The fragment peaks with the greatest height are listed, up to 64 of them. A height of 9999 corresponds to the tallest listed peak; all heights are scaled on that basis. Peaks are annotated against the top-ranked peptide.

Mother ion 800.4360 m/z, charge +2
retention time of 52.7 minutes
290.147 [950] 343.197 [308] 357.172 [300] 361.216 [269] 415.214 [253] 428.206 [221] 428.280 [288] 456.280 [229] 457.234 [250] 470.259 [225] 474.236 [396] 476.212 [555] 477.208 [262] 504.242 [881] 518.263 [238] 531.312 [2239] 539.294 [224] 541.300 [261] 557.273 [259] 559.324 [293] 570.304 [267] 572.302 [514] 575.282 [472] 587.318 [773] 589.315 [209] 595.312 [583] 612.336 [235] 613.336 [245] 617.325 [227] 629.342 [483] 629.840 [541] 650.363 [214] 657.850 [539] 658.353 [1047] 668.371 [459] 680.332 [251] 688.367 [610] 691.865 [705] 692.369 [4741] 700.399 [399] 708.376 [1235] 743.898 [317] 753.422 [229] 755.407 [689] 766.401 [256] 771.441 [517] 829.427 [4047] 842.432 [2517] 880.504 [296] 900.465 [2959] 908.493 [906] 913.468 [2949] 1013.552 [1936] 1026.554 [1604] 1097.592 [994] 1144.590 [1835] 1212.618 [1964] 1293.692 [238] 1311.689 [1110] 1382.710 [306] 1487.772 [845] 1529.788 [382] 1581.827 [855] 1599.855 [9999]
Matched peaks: 343.197 = b(4), 415.214 = y(7)^2, 456.280 = b(5), 518.263 = PYGVT internal, 559.324 = a(6), 587.318 = b(6), 595.312 = y(5), 629.342 = y(11)^2, 629.840 = y(11)^2+i, 657.850 = y(12)^2, 692.369 = y(6), 700.399 = b(7), 708.376 = y(13)^2, 743.898 = y(14)^2, 753.422 = b(8)-18, 771.441 = b(8), 829.427 = y(7), 880.504 = a(9), 900.465 = y(8), 908.493 = b(9), 1013.552 = y(9), 1144.590 = y(10), 1599.855 = precursor
Candidate: IATGLMLAHPYGVTR - 99%
Modifications: none
Molecular formula: C72H118N20O19S
Intensity explained: 55%
Bond coverage: 10 of 14
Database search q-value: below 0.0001
Observed mass: 1598.857 Da
Order not shown by the fragments: Y11-R15
Probable second peptide in the scan: AFAVDALASSHPLSSK, charge 2, m/z 800.92; its peaks: 290.147 = b(3), 504.242 = b(5), 531.312 = y(5), 575.282 = b(6), 668.371 = y(6), 688.367 = b(7), 755.407 = y(7), 842.432 = y(8), 913.468 = y(9), 1026.554 = y(10), 1097.592 = y(11), 1212.618 = y(12), 1311.689 = y(13), 1529.788 = y(15)

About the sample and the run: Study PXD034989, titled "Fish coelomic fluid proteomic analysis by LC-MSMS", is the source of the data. The protease used was trypsin. Measured on timsTOF Pro.